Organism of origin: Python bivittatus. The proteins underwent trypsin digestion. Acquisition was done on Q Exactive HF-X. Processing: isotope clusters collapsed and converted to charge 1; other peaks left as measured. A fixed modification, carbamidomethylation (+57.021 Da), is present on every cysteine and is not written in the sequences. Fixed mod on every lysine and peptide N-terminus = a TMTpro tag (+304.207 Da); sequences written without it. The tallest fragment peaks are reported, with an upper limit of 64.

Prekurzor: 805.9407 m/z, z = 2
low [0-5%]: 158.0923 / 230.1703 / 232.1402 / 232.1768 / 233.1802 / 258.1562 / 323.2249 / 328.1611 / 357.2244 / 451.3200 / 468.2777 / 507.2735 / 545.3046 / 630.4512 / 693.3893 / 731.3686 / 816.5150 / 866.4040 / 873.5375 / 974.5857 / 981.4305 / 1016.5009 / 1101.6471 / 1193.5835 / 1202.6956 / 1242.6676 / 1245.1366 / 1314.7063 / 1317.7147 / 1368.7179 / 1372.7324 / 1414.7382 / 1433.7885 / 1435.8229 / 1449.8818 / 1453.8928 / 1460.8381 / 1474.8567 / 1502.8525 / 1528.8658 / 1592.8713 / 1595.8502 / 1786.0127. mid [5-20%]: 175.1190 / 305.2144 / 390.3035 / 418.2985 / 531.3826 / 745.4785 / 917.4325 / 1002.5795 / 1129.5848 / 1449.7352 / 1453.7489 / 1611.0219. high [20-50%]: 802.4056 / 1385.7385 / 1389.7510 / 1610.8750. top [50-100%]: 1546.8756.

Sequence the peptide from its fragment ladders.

For the precursor at m/z 805.9407 in charge state 2+, the neutral mass is 1609.867 Da.

y series, C-terminal residue first, counted from water plus a proton (19.018):
y1 175.1190: +156.1012 = R
y ion 866.4040: +691.2850 = a gap, left open
y ion 981.4305: +115.0265 = D
y ion 1193.5835: +212.1530 = a gap that may be L/I + V (this step gives no order)
Last y ion to MH+: 417.29 = L/I with the terminal +304.21

Series: b; read from: N-terminus; start: a proton (1.007):
b1 418.2985: +417.2912 = L/I with the terminal +304.21
b2 531.3826: +113.0841 = L/I
b3 630.4512: +99.0686 = V
b4 745.4785: +115.0273 = D
b5 816.5150: +71.0365 = A
b6 873.5375: +57.0225 = G
b7 1002.5795: +129.0420 = E
b8 1101.6471: +99.0676 = V
b9 1202.6956: +101.0485 = T
Remainder from the last b ion to MH+ minus water: 390.17 = a gap, left open

b 1202.6956 plus y 175.1190 differs from the neutral mass plus two protons by 234.07 = a gap that may be M(+15.99) + S (this step gives no order)

Result: LLVDAGEVT<gap 234.07>R, incomplete where a mass is shown. I and L are not distinguished.

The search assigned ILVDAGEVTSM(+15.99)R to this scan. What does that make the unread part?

The gap of 234.07 is SM(+15.99), calculated 234.067.
Its calculated mass is 1609.867 Da, and the precursor gives 1609.867.

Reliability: confident, 99%
Interpreted peaks: y1-NH3 at 158.0923, y1 at 175.1190, y2-CH4SO at 258.1562, tag ion at 305.2144, a1 at 390.3035, b1 at 418.2985, b2 at 531.3826, y5-CH4SO at 545.3046, b3 at 630.4512, y7-CH4SO at 731.3686, b4 at 745.4785, y8-CH4SO at 802.4056, b5 at 816.5150, y8 at 866.4040, b6 at 873.5375, y9-CH4SO at 917.4325, a7 at 974.5857, y9 at 981.4305, b7 at 1002.5795, y10-CH4SO at 1016.5009, b8 at 1101.6471, y11-CH4SO at 1129.5848, y11 at 1193.5835, b9 at 1202.6956, parent at 1610.8750